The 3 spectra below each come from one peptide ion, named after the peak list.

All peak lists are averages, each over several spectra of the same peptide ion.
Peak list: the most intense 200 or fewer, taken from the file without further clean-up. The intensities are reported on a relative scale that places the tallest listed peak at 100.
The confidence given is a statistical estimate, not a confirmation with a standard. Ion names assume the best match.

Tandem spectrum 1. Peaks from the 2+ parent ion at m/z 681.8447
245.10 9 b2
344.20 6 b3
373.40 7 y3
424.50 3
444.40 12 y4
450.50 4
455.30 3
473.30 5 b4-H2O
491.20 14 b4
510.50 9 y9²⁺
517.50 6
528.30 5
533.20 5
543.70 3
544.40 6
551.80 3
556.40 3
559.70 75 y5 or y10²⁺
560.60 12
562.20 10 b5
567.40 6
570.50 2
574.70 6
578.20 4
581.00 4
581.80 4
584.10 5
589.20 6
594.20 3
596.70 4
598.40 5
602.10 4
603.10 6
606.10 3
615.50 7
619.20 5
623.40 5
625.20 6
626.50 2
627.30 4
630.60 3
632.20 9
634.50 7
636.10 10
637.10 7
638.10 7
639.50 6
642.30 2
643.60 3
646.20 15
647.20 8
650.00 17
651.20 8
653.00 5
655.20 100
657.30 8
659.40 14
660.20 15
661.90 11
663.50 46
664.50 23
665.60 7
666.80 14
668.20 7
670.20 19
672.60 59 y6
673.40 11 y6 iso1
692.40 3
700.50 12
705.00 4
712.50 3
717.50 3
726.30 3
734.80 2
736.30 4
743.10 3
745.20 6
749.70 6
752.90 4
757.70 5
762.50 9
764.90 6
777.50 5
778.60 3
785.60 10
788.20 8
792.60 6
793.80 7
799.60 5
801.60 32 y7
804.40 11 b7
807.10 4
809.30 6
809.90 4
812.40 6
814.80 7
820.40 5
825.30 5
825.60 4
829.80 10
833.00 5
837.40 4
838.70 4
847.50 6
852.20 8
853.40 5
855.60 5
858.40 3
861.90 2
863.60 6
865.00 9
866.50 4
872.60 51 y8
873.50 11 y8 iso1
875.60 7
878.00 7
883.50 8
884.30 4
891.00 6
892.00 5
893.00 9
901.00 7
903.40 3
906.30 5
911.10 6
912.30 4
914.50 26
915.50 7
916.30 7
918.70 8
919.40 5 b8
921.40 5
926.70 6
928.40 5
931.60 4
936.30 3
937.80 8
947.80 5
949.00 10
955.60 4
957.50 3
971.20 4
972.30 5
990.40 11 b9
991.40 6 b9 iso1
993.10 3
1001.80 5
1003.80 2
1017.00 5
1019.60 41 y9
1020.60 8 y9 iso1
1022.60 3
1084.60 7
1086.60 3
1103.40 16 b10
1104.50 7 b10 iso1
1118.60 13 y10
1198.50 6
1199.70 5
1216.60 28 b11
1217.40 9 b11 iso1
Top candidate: DEVM[Oxidation]AELDALIK [0.99]
Elemental formula: C58H99N13O22S | Theoretical neutral mass: 1361.6748 Da | Intensity explained: 33% | Protein: DNA topoisomerase 2 (top2, P08096)

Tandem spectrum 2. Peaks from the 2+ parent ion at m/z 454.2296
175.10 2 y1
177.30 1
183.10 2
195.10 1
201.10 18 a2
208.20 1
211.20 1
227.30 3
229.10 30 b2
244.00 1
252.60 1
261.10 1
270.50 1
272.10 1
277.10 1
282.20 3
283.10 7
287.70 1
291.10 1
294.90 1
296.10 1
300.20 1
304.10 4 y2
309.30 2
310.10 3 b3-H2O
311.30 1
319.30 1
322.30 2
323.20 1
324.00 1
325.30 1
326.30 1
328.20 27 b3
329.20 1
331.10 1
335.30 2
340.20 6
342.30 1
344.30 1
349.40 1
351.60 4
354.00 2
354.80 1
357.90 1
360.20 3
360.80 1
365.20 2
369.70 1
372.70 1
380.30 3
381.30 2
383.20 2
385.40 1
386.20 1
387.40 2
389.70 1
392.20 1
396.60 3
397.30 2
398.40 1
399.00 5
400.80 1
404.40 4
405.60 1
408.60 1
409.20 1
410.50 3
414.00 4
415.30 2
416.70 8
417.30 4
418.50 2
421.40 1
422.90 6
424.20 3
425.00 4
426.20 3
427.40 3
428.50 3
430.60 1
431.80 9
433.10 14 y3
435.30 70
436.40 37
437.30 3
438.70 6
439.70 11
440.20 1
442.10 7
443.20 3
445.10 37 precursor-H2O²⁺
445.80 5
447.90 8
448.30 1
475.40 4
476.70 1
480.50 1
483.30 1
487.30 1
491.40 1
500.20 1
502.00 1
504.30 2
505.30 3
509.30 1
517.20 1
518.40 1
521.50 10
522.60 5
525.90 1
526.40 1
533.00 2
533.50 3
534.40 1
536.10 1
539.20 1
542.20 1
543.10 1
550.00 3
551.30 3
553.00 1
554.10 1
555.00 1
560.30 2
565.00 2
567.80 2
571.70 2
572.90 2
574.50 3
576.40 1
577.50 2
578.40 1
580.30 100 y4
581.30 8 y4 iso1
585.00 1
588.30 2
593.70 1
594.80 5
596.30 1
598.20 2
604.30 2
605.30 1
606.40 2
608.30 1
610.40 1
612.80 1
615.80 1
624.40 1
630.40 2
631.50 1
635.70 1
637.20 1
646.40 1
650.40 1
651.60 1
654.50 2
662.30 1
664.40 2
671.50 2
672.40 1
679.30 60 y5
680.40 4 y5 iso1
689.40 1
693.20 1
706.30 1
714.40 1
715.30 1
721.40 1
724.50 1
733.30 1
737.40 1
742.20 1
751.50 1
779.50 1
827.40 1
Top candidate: DLVFEER [0.99]
Elemental formula: C40H62N10O14 | Theoretical neutral mass: 906.4447 Da | Intensity explained: 42% | Protein: GTP-binding protein gtr1 (gtr1, O74824)

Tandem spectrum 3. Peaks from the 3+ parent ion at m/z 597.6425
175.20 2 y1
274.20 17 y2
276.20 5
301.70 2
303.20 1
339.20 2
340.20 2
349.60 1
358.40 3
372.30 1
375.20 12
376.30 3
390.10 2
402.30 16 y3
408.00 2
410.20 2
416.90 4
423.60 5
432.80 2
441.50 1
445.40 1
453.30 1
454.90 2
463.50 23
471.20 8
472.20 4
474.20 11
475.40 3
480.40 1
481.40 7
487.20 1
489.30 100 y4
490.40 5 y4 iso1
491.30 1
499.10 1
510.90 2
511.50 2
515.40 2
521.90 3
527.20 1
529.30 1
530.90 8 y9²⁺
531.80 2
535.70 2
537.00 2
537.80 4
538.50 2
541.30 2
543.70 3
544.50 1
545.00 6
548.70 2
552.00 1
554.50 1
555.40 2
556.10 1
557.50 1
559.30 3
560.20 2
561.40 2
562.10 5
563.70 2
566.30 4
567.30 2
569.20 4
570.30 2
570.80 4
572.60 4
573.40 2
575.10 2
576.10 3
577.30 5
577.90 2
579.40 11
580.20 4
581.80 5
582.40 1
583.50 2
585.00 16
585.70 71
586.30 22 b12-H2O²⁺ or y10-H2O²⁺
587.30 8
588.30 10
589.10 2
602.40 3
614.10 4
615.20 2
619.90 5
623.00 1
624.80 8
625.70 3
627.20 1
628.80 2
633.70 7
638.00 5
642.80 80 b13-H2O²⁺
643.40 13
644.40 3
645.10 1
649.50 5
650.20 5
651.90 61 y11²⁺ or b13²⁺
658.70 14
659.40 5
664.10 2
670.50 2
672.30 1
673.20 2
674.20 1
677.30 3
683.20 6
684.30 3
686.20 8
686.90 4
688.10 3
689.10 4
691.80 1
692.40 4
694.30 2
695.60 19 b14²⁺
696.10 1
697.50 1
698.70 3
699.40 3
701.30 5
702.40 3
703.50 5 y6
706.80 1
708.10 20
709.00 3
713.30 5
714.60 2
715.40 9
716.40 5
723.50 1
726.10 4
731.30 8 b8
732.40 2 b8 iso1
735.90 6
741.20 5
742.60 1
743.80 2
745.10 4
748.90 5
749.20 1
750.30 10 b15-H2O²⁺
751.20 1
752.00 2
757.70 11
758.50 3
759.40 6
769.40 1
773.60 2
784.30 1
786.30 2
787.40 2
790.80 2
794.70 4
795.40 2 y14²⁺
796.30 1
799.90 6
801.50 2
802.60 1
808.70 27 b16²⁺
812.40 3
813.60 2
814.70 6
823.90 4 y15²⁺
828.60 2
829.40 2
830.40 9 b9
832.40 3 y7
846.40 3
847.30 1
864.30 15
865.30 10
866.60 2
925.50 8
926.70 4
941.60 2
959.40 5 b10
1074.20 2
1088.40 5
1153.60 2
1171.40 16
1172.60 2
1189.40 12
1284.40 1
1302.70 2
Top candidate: GSGTSVLEVEETISQVR [0.99]
Elemental formula: C74H127N21O30 | Theoretical neutral mass: 1789.9058 Da | Intensity explained: 37% | Protein: Signal recognition particle subunit SRP54 (srp54, P21565)

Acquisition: The sample under study is from Schizosaccharomyces pombe. The fragments were produced by CID. Fragments were measured at unit resolution, so match them within 0.5 m/z.